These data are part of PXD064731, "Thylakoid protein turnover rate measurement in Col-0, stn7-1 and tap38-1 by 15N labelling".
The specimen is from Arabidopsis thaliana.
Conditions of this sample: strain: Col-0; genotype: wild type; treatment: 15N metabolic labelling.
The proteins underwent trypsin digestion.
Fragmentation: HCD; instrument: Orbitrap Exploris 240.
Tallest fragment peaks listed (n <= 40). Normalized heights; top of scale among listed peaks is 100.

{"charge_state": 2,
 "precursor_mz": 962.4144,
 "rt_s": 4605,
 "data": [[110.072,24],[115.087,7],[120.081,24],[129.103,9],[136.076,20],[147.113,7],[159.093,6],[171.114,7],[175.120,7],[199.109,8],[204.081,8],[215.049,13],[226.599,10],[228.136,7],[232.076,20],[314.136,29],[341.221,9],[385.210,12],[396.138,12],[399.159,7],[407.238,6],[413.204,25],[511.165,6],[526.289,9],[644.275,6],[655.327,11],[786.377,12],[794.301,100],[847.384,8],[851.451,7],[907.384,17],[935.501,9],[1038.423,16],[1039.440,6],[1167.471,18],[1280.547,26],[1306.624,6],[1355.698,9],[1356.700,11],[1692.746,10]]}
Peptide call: AC[Carbamidomethyl]PTDVLEMIPW[Dioxidation]DGC[Carbamidomethyl]K (prob. 35%)
Measured neutral mass: 1922.814 Da
Assigned peaks: 129.103 = y1-H2O+, 147.113 = y1+, 159.093 = imm. W, 204.081 = a2+, 232.076 = b2+, 644.275 = b6+, 655.327 = internal PTDVLE, 794.301 = y6+, 907.384 = y7+, 1038.423 = y8+, 1167.471 = y9+, 1280.547 = y10+, 1692.746 = y14+